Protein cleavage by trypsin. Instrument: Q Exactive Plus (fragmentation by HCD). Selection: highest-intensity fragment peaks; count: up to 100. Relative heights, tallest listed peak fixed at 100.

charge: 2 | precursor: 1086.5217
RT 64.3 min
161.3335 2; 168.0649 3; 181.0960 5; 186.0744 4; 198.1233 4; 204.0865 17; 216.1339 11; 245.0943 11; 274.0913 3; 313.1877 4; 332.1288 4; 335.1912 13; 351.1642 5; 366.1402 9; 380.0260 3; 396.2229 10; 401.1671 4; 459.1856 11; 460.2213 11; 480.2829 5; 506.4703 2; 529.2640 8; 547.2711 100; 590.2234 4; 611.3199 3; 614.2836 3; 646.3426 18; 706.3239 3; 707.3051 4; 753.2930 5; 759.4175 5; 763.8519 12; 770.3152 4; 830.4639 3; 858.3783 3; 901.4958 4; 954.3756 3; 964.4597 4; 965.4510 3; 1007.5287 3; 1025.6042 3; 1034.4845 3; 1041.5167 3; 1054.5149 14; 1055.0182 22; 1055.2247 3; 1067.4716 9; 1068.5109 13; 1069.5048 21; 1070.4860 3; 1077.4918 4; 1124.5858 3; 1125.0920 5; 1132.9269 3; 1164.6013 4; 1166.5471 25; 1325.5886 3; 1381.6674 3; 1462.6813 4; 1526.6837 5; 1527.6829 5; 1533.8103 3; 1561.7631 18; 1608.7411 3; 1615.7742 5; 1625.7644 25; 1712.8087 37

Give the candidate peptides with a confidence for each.
M(ox)PSKPGEDFEHAALVPDTSK (near certain, 99%)

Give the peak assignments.
y5 = 547.2711; y16 = 1712.8087; b15 = 1625.7644; p-CH4SO²⁺+i = 1055.0182; b15-CH4SO = 1561.7631; y6 = 646.3426; p-CH4SO²⁺ = 1054.5149; y3 = 335.1912; b14²⁺ = 763.8519; b2 = 245.0943; b4 = 460.2213; y2-H2O = 216.1339; b4-CH4SO = 396.2229; y5-H2O = 529.2640; b14+i = 1527.6829; b2-CH4SO = 181.0960; y7 = 759.4175; b14 = 1526.6837; y15 = 1615.7742; b3 = 332.1288; internal PSK = 313.1877; b13²⁺ = 707.3051; p-H2O²⁺ = 1077.4918; internal PDTS = 401.1671; y18²⁺ = 964.4597; y9 = 901.4958; y8 = 830.4639; b15-NH3 = 1608.7411; b8 = 858.3783